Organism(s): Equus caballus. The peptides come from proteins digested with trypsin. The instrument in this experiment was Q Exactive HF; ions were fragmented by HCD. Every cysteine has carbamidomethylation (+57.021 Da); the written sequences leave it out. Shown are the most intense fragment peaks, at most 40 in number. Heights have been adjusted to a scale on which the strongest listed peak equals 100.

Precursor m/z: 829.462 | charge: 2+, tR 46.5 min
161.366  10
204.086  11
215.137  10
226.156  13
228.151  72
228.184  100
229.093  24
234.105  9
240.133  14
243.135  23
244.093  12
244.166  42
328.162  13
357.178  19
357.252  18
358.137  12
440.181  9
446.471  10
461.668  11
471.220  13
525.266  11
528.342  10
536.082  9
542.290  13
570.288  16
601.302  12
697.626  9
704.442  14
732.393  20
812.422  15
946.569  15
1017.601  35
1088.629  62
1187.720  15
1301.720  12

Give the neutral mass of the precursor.
M = (m/z − 1.00728) × 2 = 1656.909 Da.

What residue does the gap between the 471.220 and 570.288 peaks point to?
Subtraction gives 99.068, which matches the residue mass of valine (V) (99.068).

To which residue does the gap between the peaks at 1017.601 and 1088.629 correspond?
The difference is 71.028, which corresponds to alanine (A), residue mass 71.037.

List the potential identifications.
LENNVAAELSFILPK
ID confidence: secure, 99%

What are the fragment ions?
1088.629,y10
244.166,y2
1017.601,y9
243.135,b2
357.178,b3
357.252,y3
570.288,b5
946.569,y8
1187.720,y11
704.442,y6
471.220,b4
226.156,y2-H2O
328.162,internal NNV
358.137,internal ENN
215.137,a2